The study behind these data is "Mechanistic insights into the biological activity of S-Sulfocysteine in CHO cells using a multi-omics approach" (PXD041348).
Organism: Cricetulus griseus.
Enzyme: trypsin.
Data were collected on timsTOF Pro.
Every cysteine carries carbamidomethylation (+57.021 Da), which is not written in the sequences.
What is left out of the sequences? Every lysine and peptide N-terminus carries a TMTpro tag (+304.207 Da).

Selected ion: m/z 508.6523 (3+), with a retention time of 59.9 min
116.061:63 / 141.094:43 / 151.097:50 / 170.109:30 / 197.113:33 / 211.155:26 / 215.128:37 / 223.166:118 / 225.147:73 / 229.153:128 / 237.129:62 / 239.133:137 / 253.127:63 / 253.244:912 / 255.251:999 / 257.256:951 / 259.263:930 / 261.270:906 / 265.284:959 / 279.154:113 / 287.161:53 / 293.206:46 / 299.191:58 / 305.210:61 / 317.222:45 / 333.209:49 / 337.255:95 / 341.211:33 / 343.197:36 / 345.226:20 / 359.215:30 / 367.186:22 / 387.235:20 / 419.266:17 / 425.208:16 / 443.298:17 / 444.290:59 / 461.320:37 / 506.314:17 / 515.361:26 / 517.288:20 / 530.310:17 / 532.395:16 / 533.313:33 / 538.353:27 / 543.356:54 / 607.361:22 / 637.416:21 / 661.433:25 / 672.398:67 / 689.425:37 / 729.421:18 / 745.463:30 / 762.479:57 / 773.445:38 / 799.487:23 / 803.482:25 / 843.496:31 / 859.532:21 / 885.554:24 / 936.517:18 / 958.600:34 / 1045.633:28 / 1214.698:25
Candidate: RVETPVSK, probability 90%
Chemical formula: C55[13C]14H120N14[15N]4O19
Calculated mass: 1522.9328 Da
Bonds covered: 4 of 7
Measured neutral mass: 1522.935 Da
Fragment ions:
116.061:63 unknown / 141.094:43 unknown / 151.097:50 unknown / 170.109:30 unknown / 197.113:33 unknown / 211.155:26 unknown / 215.128:37 unknown / 223.166:118 unknown / 225.147:73 unknown / 229.153:128 unknown / 237.129:62 unknown / 239.133:137 unknown / 253.127:63 unknown / 253.244:912 unknown / 255.251:999 unknown / 257.256:951 unknown / 259.263:930 unknown / 261.270:906 unknown / 265.284:959 unknown / 279.154:113 unknown / 287.161:53 unknown / 293.206:46 unknown / 299.191:58 unknown / 305.210:61 unknown / 317.222:45 unknown / 333.209:49 unknown / 337.255:95 unknown / 341.211:33 unknown / 343.197:36 unknown / 345.226:20 unknown / 359.215:30 unknown / 367.186:22 unknown / 387.235:20 b4-NH3^2 / 419.266:17 unknown / 425.208:16 unknown / 443.298:17 unknown / 444.290:59 unknown / 461.320:37 b1 / 506.314:17 unknown / 515.361:26 unknown / 517.288:20 unknown / 530.310:17 unknown / 532.395:16 a2 / 533.313:33 unknown / 538.353:27 y2 / 543.356:54 b2-NH3 / 607.361:22 unknown / 637.416:21 y3 / 661.433:25 a3 / 672.398:67 b3-NH3 / 689.425:37 b3 / 729.421:18 unknown / 745.463:30 unknown / 762.479:57 precursor^2 / 773.445:38 b4-NH3 / 799.487:23 unknown / 803.482:25 unknown / 843.496:31 unknown / 859.532:21 unknown / 885.554:24 unknown / 936.517:18 unknown / 958.600:34 unknown / 1045.633:28 y7-H2O / 1214.698:25 unknown